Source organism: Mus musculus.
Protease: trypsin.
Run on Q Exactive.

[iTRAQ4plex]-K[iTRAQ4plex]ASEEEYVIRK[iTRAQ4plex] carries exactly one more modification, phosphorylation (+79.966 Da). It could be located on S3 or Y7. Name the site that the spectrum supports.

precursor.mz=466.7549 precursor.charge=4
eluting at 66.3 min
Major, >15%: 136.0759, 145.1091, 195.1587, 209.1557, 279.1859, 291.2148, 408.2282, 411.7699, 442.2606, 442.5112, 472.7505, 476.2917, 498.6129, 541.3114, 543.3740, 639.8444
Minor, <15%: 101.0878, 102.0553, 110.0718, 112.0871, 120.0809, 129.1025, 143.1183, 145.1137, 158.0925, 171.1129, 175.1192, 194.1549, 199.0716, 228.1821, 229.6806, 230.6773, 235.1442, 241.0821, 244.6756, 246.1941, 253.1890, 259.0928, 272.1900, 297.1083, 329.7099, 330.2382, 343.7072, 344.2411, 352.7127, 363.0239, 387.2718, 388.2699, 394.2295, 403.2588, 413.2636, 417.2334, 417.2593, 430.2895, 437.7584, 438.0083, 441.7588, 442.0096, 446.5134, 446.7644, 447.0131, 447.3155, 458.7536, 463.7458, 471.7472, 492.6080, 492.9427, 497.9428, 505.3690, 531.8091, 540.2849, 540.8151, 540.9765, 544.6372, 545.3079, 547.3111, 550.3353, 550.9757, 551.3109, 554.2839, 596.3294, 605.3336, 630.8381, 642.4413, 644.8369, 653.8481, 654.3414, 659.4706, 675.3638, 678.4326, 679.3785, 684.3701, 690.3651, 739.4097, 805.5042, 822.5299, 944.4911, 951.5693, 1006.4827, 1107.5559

Supporting ion data: y5(2+) at 411.7699, y6(2+) at 476.2917 and y7(2+) at 540.8151. Fit: S3, not Y7. The site is S3: [iTRAQ4plex]-K[iTRAQ4plex]AS[Phospho]EEEYVIRK[iTRAQ4plex].

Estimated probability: 0.99
Ion assignments:
102.0553	imm. E
112.0871	imm. R-NH3
136.0759	imm. Y
145.1091	cleaved tag
209.1557	b1(2+)
241.0821	internal EE-H2O
244.6756	b2(2+)
259.0928	internal EE
272.1900	y3-NH3(2+)
279.1859	b3-H3PO4(2+)
291.2148	y1
330.2382	y4(2+)
343.7072	b4-H3PO4(2+)
403.2588	y5-NH3(2+)
408.2282	b5-H3PO4(2+)
411.7699	y5(2+)
430.2895	y2-NH3
442.2606	parent-H3PO4(4+)
442.5112	parent-H3PO4(4+)+i
447.3155	y2
472.7505	b6-H3PO4(2+)
476.2917	y6(2+)
531.8091	y7-H2O(2+)
540.8151	y7(2+)
543.3740	y3-NH3
554.2839	b7-H3PO4(2+)
596.3294	y8-H2O(2+)
605.3336	y8(2+)
639.8444	y9-H3PO4(2+)
642.4413	y4-NH3
659.4706	y4
675.3638	y10-H3PO4(2+)
805.5042	y5-NH3
822.5299	y5
944.4911	b6-H3PO4
951.5693	y6
1107.5559	b7-H3PO4